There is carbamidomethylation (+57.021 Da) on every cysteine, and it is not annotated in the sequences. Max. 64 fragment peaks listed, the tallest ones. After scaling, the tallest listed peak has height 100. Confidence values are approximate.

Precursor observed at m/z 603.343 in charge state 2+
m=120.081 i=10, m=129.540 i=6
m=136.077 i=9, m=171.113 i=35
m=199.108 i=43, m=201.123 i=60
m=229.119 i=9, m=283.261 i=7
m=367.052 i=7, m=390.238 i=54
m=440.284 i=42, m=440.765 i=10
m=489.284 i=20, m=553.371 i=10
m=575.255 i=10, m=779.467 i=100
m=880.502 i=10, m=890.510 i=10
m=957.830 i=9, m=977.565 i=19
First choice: DLPTPELPPVK, 99%
Modified residues: none | Theoretical neutral mass: 1204.6703 Da | Explained intensity: 86% | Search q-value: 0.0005 | Organism: Aspergillus oryzae | Measured neutral mass: 1204.671 Da | Order taken from the database: D1-L2, P5-E6, P8-K11
Peaks accounted for: y4 = 440.284, y5 = 553.371, y7 = 779.467, y7++ = 390.238, y8 = 880.502, y8++ = 440.765, y9 = 977.565, y9++ = 489.284, b2 = 229.119, a2 = 201.123, internal PT-CO = 171.113, internal PT = 199.108

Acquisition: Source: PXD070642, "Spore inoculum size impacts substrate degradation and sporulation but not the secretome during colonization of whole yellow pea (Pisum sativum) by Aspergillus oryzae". Species listed for the study: Lathyrus oleraceus and Aspergillus oryzae RIB40. Aqueous extracts of colonized peas; SDC lysis, TCEP/CAA reduction-alkylation, Lys-C/trypsin digestion, C18 cleanup; nanoLC C18 85 min gradient, Orbitrap Exploris 480 DDA HCD, technical triplicates. Recorded for this sample: material: aqueous extract of colonized pea; time: 7 days; medium: whole yellow pea (solid-state fermentation). Cleavage enzyme: trypsin. The mass spectrometer was Orbitrap Exploris 480.